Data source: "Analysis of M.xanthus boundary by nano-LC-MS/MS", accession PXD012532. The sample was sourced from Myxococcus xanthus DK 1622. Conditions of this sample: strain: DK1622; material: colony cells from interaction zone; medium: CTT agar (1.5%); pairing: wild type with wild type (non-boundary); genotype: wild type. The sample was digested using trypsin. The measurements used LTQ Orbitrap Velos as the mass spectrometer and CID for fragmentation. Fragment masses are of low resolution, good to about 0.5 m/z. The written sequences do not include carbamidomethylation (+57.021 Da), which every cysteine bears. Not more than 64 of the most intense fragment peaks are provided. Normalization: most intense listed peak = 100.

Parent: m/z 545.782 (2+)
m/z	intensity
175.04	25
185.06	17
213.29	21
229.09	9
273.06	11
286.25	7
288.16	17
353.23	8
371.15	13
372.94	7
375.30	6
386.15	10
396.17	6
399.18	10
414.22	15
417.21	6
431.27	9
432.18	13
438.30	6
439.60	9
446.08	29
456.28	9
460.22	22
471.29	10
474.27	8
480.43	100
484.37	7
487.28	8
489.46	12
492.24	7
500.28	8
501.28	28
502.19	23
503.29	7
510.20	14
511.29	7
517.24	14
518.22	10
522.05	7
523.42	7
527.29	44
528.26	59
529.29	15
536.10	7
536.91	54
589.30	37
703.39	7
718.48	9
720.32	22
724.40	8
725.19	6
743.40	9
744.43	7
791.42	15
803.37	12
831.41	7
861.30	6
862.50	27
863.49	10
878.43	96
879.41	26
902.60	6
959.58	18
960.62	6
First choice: MPGSESTLLR
Confidence in the match: confident, 99%
Molecular formula: C45H79N13O16S | Matched intensity: 32% | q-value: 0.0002 | Organism: Myxococcus xanthus | Observed mass: 1089.549 Da | Stretches of unproven order: G3-S4, S6-L8
Peaks accounted for: 175.04 -> y1, 229.09 -> b2, 288.16 -> y2, 372.94 -> b4, 474.27 -> a5, 480.43 -> y9++, 536.91 -> precursor-H2O++, 589.30 -> y5, 718.48 -> y6, 803.37 -> b8, 862.50 -> y8, 863.49 -> y8 M+1, 959.58 -> y9, 960.62 -> y9 M+1